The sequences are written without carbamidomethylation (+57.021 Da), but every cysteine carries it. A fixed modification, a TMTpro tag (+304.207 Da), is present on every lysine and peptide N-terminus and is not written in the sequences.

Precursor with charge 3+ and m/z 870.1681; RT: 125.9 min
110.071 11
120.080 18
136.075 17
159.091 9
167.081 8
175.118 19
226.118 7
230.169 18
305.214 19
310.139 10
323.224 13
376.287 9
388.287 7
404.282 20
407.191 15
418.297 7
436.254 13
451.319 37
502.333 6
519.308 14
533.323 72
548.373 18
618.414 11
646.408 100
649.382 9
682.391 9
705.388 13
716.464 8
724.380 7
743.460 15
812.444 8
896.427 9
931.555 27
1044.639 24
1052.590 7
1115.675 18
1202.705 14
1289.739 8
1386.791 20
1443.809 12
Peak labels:
- 175.118: y1 +R
- 502.333: y4 +TLL
- 716.464: y6 +TL
- 931.555: y8 +SQ
- 1044.639: y9 +L
- 1115.675: y10 +A
- 1202.705: y11 +S
- 1289.739: y12 +S
- 1386.791: y13 +P
- 1443.809: y14 +G
- 404.282: b1 +V
- 533.323: b2 +E
- 646.408: b3 +L
- 743.460: b4 +P
- 1052.590: b7 +PPD
- 376.287: a1
- 618.414: a3
- 310.139: int. PPD
- 407.191: int. PPPD
- 305.214: whole tag
Candidate peptides:
1) VELPPPDLGPSSALSQTLTLLR (99%)
PTMs: only the fixed ones
Calculated monoisotopic mass: 2607.4808 Da
Mass error: +0.6 ppm
Cleavages seen: 15 of 21
From protein: Conserved oligomeric Golgi complex subunit 6 (Cog6, Q8R3I3)
Protein positions: 429-450

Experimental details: Sampled organism(s): Mus musculus. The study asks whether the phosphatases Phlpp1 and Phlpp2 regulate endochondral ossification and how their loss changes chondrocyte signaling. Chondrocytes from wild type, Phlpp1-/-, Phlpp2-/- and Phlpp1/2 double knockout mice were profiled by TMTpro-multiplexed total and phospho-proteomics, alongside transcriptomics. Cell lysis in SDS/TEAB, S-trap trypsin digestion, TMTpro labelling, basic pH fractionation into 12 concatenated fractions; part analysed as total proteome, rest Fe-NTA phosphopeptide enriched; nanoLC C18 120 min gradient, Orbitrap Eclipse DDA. Conditions of this sample: material: chondrocytes; extract: total protein (unenriched); fraction: 12. Digestion enzyme: trypsin.